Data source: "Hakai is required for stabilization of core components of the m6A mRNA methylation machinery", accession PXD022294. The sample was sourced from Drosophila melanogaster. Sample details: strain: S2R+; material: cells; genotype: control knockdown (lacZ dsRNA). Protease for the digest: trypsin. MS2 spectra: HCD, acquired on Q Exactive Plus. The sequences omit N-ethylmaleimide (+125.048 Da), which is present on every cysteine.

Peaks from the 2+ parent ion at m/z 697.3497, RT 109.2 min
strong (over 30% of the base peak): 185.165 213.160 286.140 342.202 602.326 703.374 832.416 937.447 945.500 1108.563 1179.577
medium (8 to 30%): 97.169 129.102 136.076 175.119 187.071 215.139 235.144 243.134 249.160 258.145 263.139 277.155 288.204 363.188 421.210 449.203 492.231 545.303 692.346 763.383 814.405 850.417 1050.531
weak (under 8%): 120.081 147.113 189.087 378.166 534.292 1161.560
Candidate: ADVYLETGQELR
Certainty: 0.99
Other possibilities: none
Modified residues: none; Formula: C60H96N16O22; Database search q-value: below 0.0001; Protein's organism: Drosophila melanogaster; Neutral mass: 1392.685 Da; Order not fixed by the main ion series: A1-D2, Q9-E10
Peak labels: 136.08: imm. Y, 175.12: y1, 187.07: b2, 215.14: int(LE-CO), 235.14: int(VY-CO), 243.13: int(LE), 249.16: int(YL-CO), 258.15: a3, 263.14: int(VY), 277.16: int(YL), 286.14: b3, 288.20: y2, 378.17: int(DVY), 421.21: a4, 449.20: b4, 545.30: y4, 602.33: y5, 703.37: y6, 814.41: y7-H2O, 832.42: y7, 945.50: y8, 1108.56: y9